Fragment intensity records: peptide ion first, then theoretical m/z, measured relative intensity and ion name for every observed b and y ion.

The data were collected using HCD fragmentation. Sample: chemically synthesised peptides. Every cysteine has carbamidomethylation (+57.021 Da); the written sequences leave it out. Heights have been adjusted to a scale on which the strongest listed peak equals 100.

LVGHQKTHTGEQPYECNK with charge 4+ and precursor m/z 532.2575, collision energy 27
213.160 5 b2
261.156 2 y2
405.676 48 y6++
421.186 12 y3
439.562 22 b12+++
471.913 3 b13+++
501.778 3 b9++
530.288 2 b10++
550.229 41 y4
594.810 22 b11++
638.623 4 y16+++
658.839 100 b12++
707.365 2 b13++
713.292 17 y5
788.897 3 b14++
810.345 27 y6

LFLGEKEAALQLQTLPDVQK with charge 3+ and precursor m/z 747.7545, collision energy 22
147.113 7 y1
261.160 28 b2
275.171 8 y2
374.240 14 y3
374.244 14 b3
464.759 8 y8++
480.263 4 b9++
489.267 2 y4
521.301 19 y9++
536.805 10 b10++
560.308 6 b5
585.330 10 y10++
586.320 100 y5
600.835 70 b11++
641.872 3 y11++
657.377 31 b12++
699.404 36 y6
721.406 19 b13++
771.930 28 b14++
800.451 79 y7
888.483 6 b8
928.510 43 y8
934.510 7 y17++
934.512 7 b17++
959.520 22 b9
991.052 13 y18++
1041.594 29 y9
1064.586 2 y19++
1072.604 23 b10
1169.652 5 y10
1200.662 25 b11
1313.746 10 b12
1655.937 2 b15

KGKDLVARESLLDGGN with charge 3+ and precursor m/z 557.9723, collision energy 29
133.061 89 y1
186.124 2 b2
190.082 19 y2
247.104 13 y3
271.668 1 b5++
314.219 3 b3
321.203 1 b6++
362.131 10 y4
429.246 2 b4
434.772 3 b8++
475.215 3 y5
499.293 2 b9++
542.330 2 b5
542.809 8 b10++
588.299 1 y6
599.351 48 b11++
641.398 2 b6
655.893 63 b12++
713.407 61 b13++
741.917 36 b14++
770.428 100 b15++
772.407 1 y15++
997.579 2 b9
1031.512 1 y10
1197.695 1 b11

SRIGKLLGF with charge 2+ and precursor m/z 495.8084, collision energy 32
166.086 63 y1
223.108 93 y2
244.140 15 b2
271.674 5 b5++
328.216 70 b6++
336.192 23 y3
357.224 10 b3
374.242 1 y7++
384.758 100 b7++
413.269 21 b8++
414.246 10 b4
449.276 3 y4
452.292 2 y8++
542.341 84 b5
577.371 1 y5
634.392 6 y6
655.425 100 b6
747.476 6 y7
768.509 44 b7
825.531 11 b8

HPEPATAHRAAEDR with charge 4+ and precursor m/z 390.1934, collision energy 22
175.119 6 y1
235.119 16 b2
285.479 11 y7+++
290.146 9 y2
309.158 12 y8+++
342.841 16 y9+++
364.162 39 b3
398.871 18 y11+++
427.715 80 y7++
461.214 14 b4
463.234 83 y8++
474.236 39 y13+++
513.757 100 y9++
532.251 41 b5
549.276 11 y10++
597.802 40 y11++
633.299 8 b6
662.324 9 y12++

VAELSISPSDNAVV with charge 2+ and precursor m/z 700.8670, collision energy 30
118.086 20 y1
171.113 64 b2
217.155 73 y2
300.155 99 b3
413.239 45 b4
500.271 39 b5
613.356 45 b6
700.388 94 b7
701.346 100 y7
788.378 41 y8
999.499 20 b10
1113.542 32 b11
1184.579 85 b12